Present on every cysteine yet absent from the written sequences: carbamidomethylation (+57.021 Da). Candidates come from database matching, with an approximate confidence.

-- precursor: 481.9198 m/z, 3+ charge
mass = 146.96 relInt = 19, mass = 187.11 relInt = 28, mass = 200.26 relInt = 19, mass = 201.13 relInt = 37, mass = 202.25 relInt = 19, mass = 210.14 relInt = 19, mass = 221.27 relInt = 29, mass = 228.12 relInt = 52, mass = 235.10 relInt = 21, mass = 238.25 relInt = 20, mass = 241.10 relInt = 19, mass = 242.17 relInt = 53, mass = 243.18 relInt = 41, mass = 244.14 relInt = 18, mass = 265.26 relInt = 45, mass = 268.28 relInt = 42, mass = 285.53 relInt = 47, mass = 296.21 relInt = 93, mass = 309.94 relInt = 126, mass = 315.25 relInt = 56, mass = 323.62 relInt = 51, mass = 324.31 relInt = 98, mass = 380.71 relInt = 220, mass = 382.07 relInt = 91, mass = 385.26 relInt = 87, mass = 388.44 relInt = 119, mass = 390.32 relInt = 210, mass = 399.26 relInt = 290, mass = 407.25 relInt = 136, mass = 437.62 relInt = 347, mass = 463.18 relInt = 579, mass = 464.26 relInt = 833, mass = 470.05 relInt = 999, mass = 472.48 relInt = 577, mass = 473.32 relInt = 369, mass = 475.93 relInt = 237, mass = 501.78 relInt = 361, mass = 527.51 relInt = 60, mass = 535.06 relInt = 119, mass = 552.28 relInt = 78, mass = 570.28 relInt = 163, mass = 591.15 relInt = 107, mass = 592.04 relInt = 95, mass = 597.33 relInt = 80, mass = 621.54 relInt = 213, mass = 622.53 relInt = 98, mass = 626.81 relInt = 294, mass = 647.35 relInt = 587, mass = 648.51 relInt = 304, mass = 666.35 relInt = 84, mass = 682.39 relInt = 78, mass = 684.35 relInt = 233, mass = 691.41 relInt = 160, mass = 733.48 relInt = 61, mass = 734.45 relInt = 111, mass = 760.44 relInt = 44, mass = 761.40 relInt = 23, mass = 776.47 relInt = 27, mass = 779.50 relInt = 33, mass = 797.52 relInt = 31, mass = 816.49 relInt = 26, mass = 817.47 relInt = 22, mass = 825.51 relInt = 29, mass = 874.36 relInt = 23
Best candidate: EALQGANLN[Deamidated]GSQIK
Conf.: highly likely
Modifications: deamidation on N9
Monoisotopic mass: 1442.7365 Da
Explained intensity: 38%
Bond coverage: 6 of 13
Neutral mass: 1442.738 Da
Order taken from the database: E1-A2, L3-Q4, G5-A6, N9-S11, Q12-K14
Interpreted peaks: [(201.13, "b(2)"), (242.17, "y(2)-H2O"), (296.21, "b(3)-H2O"), (324.31, "y(6)++"), (380.71, "y(7)++"), (388.44, "y(3)"), (390.32, "b(8)-H2O++"), (399.26, "b(8)++"), (437.62, "y(8)++"), (475.93, "parent-H2O+++"), (501.78, "y(10)++"), (552.28, "b(6)-H2O"), (570.28, "b(6)"), (647.35, "y(6)"), (648.51, "y(6) isotope"), (666.35, "b(7)-H2O"), (684.35, "b(7)"), (760.44, "y(7)"), (761.40, "y(7) isotope"), (779.50, "b(8)-H2O"), (797.52, "b(8)"), (874.36, "y(8)")]

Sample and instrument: Source organism: Arabidopsis thaliana. The digest was prepared with trypsin. The mass spectrometer was LTQ Orbitrap Velos. Fragment tolerance: 0.5 m/z.